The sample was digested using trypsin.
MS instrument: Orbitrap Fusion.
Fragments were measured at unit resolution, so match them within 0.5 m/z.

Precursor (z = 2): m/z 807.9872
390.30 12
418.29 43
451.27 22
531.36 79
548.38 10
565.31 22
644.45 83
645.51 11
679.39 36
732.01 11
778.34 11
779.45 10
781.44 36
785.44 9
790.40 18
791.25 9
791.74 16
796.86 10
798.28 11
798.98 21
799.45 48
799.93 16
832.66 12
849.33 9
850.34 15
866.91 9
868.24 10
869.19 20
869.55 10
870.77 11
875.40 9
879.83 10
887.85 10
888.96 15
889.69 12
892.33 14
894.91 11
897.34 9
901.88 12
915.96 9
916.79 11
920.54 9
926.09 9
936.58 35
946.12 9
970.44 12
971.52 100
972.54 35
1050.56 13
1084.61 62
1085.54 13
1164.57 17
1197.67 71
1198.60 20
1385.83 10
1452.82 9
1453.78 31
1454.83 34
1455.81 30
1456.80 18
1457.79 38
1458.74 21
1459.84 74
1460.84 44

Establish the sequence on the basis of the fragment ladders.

Taking the precursor at m/z 807.9872 with its charge of 2+, we get a neutral mass of 1613.960 Da.

y series from the C-terminal end, starting value H2O + H+ (19.018):
y1 451.27: +432.25 = K(+304.21)
y2 565.31: +114.04 = N
y3 679.39: +114.08 = N
y5 971.52: +292.13 = tentatively E + Y, order unknown
y6 1084.61: +113.09 = L/I
y7 1197.67: +113.06 = L/I
From: last y ion; to: whole peptide (MH+); difference: 417.30 = L/I with the terminal +304.21

b series, read from the N-terminus, beginning at a proton (1.007):
b1 418.29: +417.28 = L/I with the terminal +304.21
b2 531.36: +113.07 = L/I
b3 644.45: +113.09 = L/I
b5 936.58: +292.13 = tentatively E + Y, order unknown
b6 1050.56: +113.98 = N
b7 1164.57: +114.01 = N
Final b -> MH+ less water: 432.39 = K(+304.21)

So far the sequence reads [TMTpro]-LLL[292.13 Da]NNK[TMTpro], with masses in place of the unread parts. Any L could be I.

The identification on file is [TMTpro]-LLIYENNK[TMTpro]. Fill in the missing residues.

Gap 292.13 -> YE (292.106)
Calculated mass 1613.964 Da; observed 1613.960 Da.

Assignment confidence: 98%
Assigned peaks:
- y5, 971.52
- b3, 644.45
- b2, 531.36
- y7, 1197.67
- y6, 1084.61
- parent-18(2+), 799.45
- b1, 418.29
- y3, 679.39
- y5 M+1, 972.54
- b5, 936.58
- y2, 565.31
- y1, 451.27
- y7 M+1, 1198.60
- y4-18, 790.40
- b7, 1164.57
- y6 M+1, 1085.54
- b6, 1050.56
- a1, 390.30
- b3 M+1, 645.51
- y4-18 M+1, 791.25